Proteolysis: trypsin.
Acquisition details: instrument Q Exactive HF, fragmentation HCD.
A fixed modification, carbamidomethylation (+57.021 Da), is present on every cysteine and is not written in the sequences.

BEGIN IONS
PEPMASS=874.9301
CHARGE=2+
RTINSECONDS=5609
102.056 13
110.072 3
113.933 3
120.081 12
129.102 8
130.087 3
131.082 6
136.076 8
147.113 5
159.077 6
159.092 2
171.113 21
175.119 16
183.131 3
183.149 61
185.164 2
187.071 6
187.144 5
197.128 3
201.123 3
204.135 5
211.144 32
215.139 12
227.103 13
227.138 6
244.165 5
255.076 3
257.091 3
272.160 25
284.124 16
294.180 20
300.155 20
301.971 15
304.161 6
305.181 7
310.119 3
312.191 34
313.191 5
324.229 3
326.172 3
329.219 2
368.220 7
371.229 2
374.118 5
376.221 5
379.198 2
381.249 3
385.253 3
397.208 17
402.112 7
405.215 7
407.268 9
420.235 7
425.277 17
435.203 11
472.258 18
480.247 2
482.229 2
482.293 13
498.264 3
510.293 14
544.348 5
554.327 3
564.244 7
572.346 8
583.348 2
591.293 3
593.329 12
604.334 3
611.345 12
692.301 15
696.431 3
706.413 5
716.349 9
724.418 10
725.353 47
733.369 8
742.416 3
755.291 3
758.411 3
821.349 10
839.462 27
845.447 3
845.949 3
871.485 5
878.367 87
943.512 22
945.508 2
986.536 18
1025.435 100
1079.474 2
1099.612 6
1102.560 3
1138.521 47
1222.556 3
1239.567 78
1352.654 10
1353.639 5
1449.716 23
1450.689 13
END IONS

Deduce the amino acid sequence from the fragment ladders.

The precursor ion at m/z 874.9301 carries charge 2+, so its neutral mass is 1747.846 Da.

y ladder, read from the C-terminal end, beginning with water plus a proton (19.018):
y1 175.119: +156.101 = R
y2 304.161: +129.042 = E
y3 435.203: +131.042 = M
y4 564.244: +129.041 = E
y5 692.301: +128.057 = Q
y6 821.349: +129.048 = E
y7 878.367: +57.018 = G
y8 1025.435: +147.068 = F
y9 1138.521: +113.086 = L/I
y10 1239.567: +101.046 = T
y11 1352.654: +113.087 = L/I
y12 1449.716: +97.062 = P
Spacing between the final y ion and MH+: 299.14 = residues left unassigned

With a proton (1.007) as the starting point, the b ladder from the N-terminus reads:
b2 171.113: +170.106 = a gap consistent with A + V, or G + L/I
b3 300.155: +129.042 = E
b4 397.208: +97.053 = P
b5 510.293: +113.085 = L/I
b6 611.345: +101.052 = T
b7 724.418: +113.073 = L/I
b8 871.485: +147.067 = F

These steps get as far as [170.106]EPLTLFGEQEMER, leaving the gaps open. I and L are not distinguished.

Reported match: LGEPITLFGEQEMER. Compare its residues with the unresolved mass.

Gap 170.106 -> LG (170.106)
Total: 1747.845 Da calculated, 1747.846 Da from the precursor.

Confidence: 0.99
Fragment annotation: 1025.435 (y8), 878.367 (y7), 1239.567 (y10), 183.149 (internal PI-CO), 1138.521 (y9), 725.353 (y12(2+)), 312.191 (internal PIT), 211.144 (internal PI), 272.160 (a3), 1449.716 (y12), 171.113 (b2), 300.155 (b3), 294.180 (internal PIT-H2O), 425.277 (internal PITL), 397.208 (b4), 175.119 (y1), 284.124 (internal GEP), 692.301 (y5), 510.293 (b5), 102.056 (imm(E)), 482.293 (a5), 227.103 (internal EP), 215.139 (internal IT), 593.329 (b6-H2O), 120.081 (imm(F)), 611.345 (b6), 435.203 (y3), 821.349 (y6), 724.418 (b7), 1352.654 (y11), 716.349 (y12-H2O(2+)), 572.346 (internal PITLF), 564.244 (y4), 187.071 (internal GE), 159.077 (internal GE-CO), 304.161 (y2), 706.413 (b7-H2O), 187.144 (internal IT-CO), 871.485 (b8), 197.128 (internal IT-H2O), 696.431 (a7), 1222.556 (y10-NH3), 583.348 (a6), 379.198 (b4-H2O)